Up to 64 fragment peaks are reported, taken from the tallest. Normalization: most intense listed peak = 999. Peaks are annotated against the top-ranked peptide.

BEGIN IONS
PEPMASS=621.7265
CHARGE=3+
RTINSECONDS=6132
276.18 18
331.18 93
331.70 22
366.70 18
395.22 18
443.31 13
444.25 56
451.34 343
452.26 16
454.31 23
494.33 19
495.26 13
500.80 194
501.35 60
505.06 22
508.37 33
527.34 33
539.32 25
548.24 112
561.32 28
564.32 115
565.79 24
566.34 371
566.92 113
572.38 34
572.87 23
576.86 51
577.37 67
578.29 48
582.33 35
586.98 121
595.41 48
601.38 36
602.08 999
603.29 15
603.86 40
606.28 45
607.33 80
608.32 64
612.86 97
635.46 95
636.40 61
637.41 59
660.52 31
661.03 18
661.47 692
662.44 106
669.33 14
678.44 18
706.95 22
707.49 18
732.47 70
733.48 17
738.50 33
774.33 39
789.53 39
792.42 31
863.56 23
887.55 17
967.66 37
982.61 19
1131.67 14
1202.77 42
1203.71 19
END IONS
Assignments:
* 331.18 = y3++
* 444.25 = b6++
* 451.34 = y1
* 452.26 = y1 isotope
* 500.80 = b7++
* 564.32 = y2
* 566.34 = b8++
* 602.08 = b9++
* 661.47 = y3
* 662.44 = y3 isotope
* 706.95 = b11++
* 732.47 = y4
* 733.48 = y4 isotope
* 863.56 = y5
* 887.55 = b6
* 1131.67 = b8
* 1202.77 = b9
* 1203.71 = b9 isotope
Putative IDs:
  [TMTpro]-LVEVAALMAPIK[TMTpro], probability 99%
Calculated monoisotopic mass: 1862.1560 Da | Precursor mass error: +0.9 ppm | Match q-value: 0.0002 | From protein: Acyl-CoA synthetase (KY5_2116, A0A291Q6R7) | Position in protein: 238-249 | Measured neutral mass: 1862.158 Da | Order not fixed by the main ion series: L1-A6

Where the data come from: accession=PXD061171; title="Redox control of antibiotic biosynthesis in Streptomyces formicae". The sample material stems from Streptomyces formicae. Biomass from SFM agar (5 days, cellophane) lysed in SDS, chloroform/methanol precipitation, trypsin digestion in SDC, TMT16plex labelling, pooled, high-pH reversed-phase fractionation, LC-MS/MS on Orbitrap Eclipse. The sample: material: whole-cell biomass; medium: SFM agar; time: 5 days growth. Proteolytic enzyme: trypsin. Instrument: Orbitrap Eclipse (fragmentation by CID). Low-resolution MS/MS; allow 0.5 m/z on fragment masses.